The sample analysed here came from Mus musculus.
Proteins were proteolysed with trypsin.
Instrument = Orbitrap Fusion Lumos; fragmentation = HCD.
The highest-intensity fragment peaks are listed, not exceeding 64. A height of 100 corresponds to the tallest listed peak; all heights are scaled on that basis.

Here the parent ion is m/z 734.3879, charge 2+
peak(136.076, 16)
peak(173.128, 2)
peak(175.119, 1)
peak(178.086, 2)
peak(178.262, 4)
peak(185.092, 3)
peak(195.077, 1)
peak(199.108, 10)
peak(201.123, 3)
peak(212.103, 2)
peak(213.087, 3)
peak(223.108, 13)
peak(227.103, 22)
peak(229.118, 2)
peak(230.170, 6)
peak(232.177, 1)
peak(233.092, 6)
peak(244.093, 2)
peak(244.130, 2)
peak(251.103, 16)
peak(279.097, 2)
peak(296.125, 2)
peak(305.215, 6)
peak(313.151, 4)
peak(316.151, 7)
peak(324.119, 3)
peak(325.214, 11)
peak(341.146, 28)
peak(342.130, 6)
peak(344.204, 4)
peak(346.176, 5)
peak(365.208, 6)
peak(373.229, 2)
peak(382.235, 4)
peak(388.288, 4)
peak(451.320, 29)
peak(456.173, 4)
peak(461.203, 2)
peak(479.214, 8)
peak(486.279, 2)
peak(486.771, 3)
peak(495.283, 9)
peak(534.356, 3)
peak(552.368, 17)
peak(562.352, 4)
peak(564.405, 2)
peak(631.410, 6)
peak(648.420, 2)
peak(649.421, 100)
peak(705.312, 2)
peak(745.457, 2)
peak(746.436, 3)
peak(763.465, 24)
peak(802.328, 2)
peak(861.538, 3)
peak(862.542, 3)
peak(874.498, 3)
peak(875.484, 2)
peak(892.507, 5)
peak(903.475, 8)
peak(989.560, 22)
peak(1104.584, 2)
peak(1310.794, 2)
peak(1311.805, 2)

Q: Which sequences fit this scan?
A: YSLDPENPTK(tmtpro) (0.99)

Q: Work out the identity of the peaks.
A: [(136.076, "imm Y"), (173.128, "SL-CO internal"), (185.092, "DP-CO internal"), (199.108, "PT internal"), (201.123, "SL internal"), (212.103, "NP internal"), (213.087, "DP internal"), (223.108, "a2"), (227.103, "PE internal"), (229.118, "LD internal"), (233.092, "b2-H2O"), (244.093, "EN internal"), (251.103, "b2"), (305.215, "tag ion"), (313.151, "NPT internal"), (316.151, "SLD internal"), (324.119, "DPE-H2O internal"), (341.146, "PEN internal"), (342.130, "DPE internal"), (346.176, "b3-H2O"), (451.320, "y1"), (456.173, "DPEN internal"), (461.203, "b4-H2O"), (479.214, "b4"), (486.279, "y6-H2O++"), (486.771, "y6-NH3++"), (495.283, "y6++"), (534.356, "y2-H2O"), (552.368, "y2"), (631.410, "y3-H2O"), (649.421, "y3"), (705.312, "b6"), (745.457, "y4-H2O"), (746.436, "y4-NH3"), (763.465, "y4"), (802.328, "b7-NH3"), (874.498, "y5-H2O"), (875.484, "y5-NH3"), (892.507, "y5"), (989.560, "y6"), (1104.584, "y7")]

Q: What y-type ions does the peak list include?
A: y1, y2, y3, y4, y5, y6 and y7.

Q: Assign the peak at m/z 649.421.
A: It is y3 at m/z 649.421: the last 3 residues (PTK), charge 1+.